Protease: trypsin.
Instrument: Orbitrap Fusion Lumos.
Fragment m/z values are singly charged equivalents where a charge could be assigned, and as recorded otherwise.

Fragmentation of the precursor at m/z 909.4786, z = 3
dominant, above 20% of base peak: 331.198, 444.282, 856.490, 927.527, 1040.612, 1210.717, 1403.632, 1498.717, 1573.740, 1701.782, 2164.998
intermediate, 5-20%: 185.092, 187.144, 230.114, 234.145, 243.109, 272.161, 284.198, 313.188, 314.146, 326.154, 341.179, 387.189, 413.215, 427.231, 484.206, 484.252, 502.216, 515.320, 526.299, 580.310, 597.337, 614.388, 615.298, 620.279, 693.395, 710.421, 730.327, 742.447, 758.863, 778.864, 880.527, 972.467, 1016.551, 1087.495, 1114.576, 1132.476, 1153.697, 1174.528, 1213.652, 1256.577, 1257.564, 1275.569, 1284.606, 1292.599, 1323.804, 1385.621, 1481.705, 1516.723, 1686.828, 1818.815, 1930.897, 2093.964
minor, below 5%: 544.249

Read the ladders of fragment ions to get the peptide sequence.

The precursor appears at m/z 909.4786 with charge 3+; its neutral mass is 2725.414 Da.

y ladder (C-terminus first), start = water + proton (19.018):
y2 234.145: +215.127 = tentatively K + S, order unknown
y3 331.198: +97.053 = P
y4 444.282: +113.084 = L/I
y5 515.320: +71.038 = A
y6 614.388: +99.068 = V
y7 742.447: +128.059 = Q
y8 856.490: +114.043 = N
y9 927.527: +71.037 = A
y10 1040.612: +113.085 = L/I
y11 1153.697: +113.085 = L/I
y12 1210.717: +57.020 = G
y13 1323.804: +113.087 = L/I
Subtract the last y ion from the whole peptide (MH+): 1402.62 = unidentified residues

In the b series, reading runs from the N-terminus and begins at a proton (1.007):
b(n) 272.161: +271.154 = unidentified residues
b(n) 387.189: +115.028 = D
b(n) 502.216: +115.027 = D
b(n) 615.298: +113.082 = L/I
b(n) 730.327: +115.029 = D
b(n) 972.467: +242.140 = tentatively E + L/I, or K + N, order unknown
b(n) 1087.495: +115.028 = D
b(n) 1174.528: +87.033 = S
b(n) 1275.569: +101.041 = T
b(n) 1403.632: +128.063 = Q
b(n) 1516.723: +113.091 = L/I
b(n) 1573.740: +57.017 = G
b(n) 1686.828: +113.088 = L/I

Result: <271.154>DDLD<242.140>DSTQLGLLANQVALP<215.127>, incomplete where a mass is shown. Each L may be isoleucine.

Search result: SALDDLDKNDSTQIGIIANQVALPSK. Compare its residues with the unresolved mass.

The gap of 271.154 is SAL, calculated 271.153.
The gap of 242.140 is KN, calculated 242.138.
The gap of 215.127 is SK, calculated 215.127.
Calculated mass 2725.413 Da; observed 2725.414 Da.

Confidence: 99%
Assignments: 185.092 int PS; 230.114 int TQ; 234.145 y2; 243.109 int NQ; 272.161 b3; 284.198 int IGI; 313.188 y3-H2O; 314.146 int ANQ; 331.198 y3; 387.189 b4; 413.215 int ANQV; 427.231 int IANQ; 444.282 y4; 484.206 b5-H2O; 502.216 b5; 515.320 y5; 544.249 b10(2+); 614.388 y6; 615.298 b6; 730.327 b7; 742.447 y7; 758.863 b14(2+); 778.864 b15-NH3(2+); 856.490 y8; 927.527 y9; 972.467 b9; 1040.612 y10; 1087.495 b10; 1153.697 y11; 1174.528 b11; 1210.717 y12; 1257.564 b12-H2O; 1275.569 b12; 1323.804 y13; 1385.621 b13-H2O; 1403.632 b13; 1498.717 b14-H2O; 1516.723 b14; 1573.740 b15; 1686.828 b16